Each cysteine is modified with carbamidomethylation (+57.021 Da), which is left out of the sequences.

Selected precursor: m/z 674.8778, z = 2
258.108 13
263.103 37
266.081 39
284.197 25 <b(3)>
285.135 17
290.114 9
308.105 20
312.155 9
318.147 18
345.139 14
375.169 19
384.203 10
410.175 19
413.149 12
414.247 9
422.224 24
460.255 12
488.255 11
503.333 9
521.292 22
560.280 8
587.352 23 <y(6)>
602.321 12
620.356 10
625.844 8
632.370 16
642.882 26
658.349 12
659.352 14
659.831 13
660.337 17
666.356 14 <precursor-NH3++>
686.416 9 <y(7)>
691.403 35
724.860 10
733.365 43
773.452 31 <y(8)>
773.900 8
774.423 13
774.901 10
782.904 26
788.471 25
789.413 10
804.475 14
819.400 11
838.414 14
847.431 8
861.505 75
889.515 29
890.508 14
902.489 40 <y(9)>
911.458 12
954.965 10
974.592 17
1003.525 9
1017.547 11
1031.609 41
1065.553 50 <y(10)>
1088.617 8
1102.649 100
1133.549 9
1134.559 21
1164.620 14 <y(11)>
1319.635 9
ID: ALVYESVGAQLAK, probability 99%
Formula: C61H101N15O19 | Protein: ATP-dependent DNA helicase RecG (recG, Q1D6X0) | Taxon: Myxococcus xanthus | Observed mass: 1347.741 Da | Order not fixed by the main ion series: A1-L2, G8-K13

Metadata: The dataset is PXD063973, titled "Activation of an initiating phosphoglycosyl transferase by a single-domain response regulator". Taxonomy: Myxococcus xanthus DK 1622. Sample details: strain: DK1622 background; material: cells. Enzyme used for proteolysis: trypsin. Tandem mass spectra were obtained on Orbitrap Exploris 480 by means of HCD fragmentation.